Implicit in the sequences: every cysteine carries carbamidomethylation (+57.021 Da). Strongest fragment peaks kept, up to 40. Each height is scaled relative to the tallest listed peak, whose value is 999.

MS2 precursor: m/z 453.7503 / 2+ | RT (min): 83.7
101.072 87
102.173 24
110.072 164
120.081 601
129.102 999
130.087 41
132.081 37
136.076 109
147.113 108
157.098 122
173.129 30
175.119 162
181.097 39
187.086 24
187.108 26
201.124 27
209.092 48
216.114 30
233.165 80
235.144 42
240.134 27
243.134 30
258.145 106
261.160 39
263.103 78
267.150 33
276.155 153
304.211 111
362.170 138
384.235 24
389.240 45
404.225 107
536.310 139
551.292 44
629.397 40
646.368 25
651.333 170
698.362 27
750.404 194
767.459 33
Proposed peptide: GVVDFLEK
Est. probability: 0.99
Calculated mass: 905.4858 Da
Intensity explained: 70%
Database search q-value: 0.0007
Source protein: Transmembrane protein 245 (TMEM245, Q9H330)
Protein positions: 395-402
Observed mass: 905.486 Da
Residues the ladder does not order: G1-V2
Matched peaks: 147.11 -> y1 | 276.16 -> y2 | 389.24 -> y3 | 536.31 -> y4 | 651.33 -> y5 | 750.40 -> y6 | 157.10 -> b2 | 130.09 -> y1-NH3 | 258.15 -> y2-H2O | 129.10 -> a2 | 233.17 -> int(FL-CO) | 243.13 -> int(LE) | 261.16 -> int(FL) | 263.10 -> int(DF) | 362.17 -> int(VDF) | 120.08 -> imm F

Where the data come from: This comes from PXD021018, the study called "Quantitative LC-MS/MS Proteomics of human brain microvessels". The biological source of the sample is Homo sapiens. Conditions of this sample: material: brain microvessels; extract: tryptic peptides (FASP). Proteolysis was carried out with trypsin. Spectra from Q Exactive HF, fragmentation method HCD.